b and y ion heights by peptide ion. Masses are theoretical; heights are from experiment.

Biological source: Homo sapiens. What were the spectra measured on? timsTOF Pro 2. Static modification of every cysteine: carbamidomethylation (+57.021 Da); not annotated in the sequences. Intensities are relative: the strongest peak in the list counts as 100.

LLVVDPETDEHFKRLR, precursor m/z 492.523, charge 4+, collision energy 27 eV
<pre>
288.20=30 (y2+)
428.77=75 (y6++)
493.29=13 (y7++)
550.80=99 (y8++)
601.33=61 (y9++)
665.85=29 (y10++)
714.37=88 (y11++)
771.89=100 (y12++)
</pre>

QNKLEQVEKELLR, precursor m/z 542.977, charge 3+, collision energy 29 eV
<pre>
288.20=35 (y2+)
394.24=25 (y6++)
401.29=34 (y3+)
507.80=27 (y8++)
530.33=66 (y4+)
572.32=43 (y9++)
628.86=67 (y10++)
658.42=100 (y5+)
692.91=50 (y11++)
749.93=21 (y12++)
787.47=80 (y6+)
1014.59=31 (y8+)
</pre>

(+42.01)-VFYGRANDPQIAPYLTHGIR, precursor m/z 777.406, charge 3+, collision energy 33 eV
<pre>
368.69=51 (b6++)
531.75=68 (b9++)
570.83=100 (y10++)
634.86=68 (y11++)
683.39=76 (y12++)
736.37=28 (b13++)
736.38=53 (b6+)
1062.50=87 (b9+)
1095.07=53 (y19++)
</pre>

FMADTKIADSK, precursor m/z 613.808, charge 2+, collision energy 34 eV
<pre>
234.14=100 (y2+)
279.12=62 (b2+)
349.17=50 (y3+)
350.15=48 (b3+)
420.21=60 (y4+)
465.18=53 (b4+)
533.29=61 (y5+)
566.23=66 (b5+)
661.39=56 (y6+)
694.32=11 (b6+)
762.44=12 (y7+)
807.41=53 (b7+)
877.46=59 (y8+)
878.44=11 (b8+)
948.50=48 (y9+)
993.47=27 (b9+)
1079.54=45 (y10+)
</pre>

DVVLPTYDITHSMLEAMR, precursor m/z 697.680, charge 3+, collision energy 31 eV
<pre>
215.10=34 (b2+)
314.17=100 (b3+)
377.20=24 (y3+)
427.26=34 (b4+)
506.24=14 (y4+)
733.84=27 (y12++)
750.36=62 (y6+)
784.37=53 (y13++)
788.42=48 (b7+)
832.89=99 (y14++)
837.40=53 (y7+)
889.43=61 (y15++)
938.97=59 (y16++)
974.45=68 (y8+)
988.50=39 (y17++)
1075.50=15 (y9+)
1188.59=27 (y10+)
1567.72=13 (y13+)
</pre>

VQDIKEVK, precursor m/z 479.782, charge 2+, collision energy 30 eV
<pre>
246.18=45 (y2+)
343.16=76 (b3+)
375.22=100 (y3+)
503.32=43 (y4+)
584.34=36 (b5+)
616.40=17 (y5+)
713.38=36 (b6+)
731.43=88 (y6+)
859.49=40 (y7+)
</pre>

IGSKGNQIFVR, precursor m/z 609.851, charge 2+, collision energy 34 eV
<pre>
386.24=23 (b4+)
421.26=36 (y3+)
443.26=40 (b5+)
534.34=100 (y4+)
557.30=17 (b6+)
662.40=16 (y5+)
685.36=31 (b7+)
776.44=38 (y6+)
833.46=46 (y7+)
961.56=8 (y8+)
1048.59=32 (y9+)
1105.61=36 (y10+)
</pre>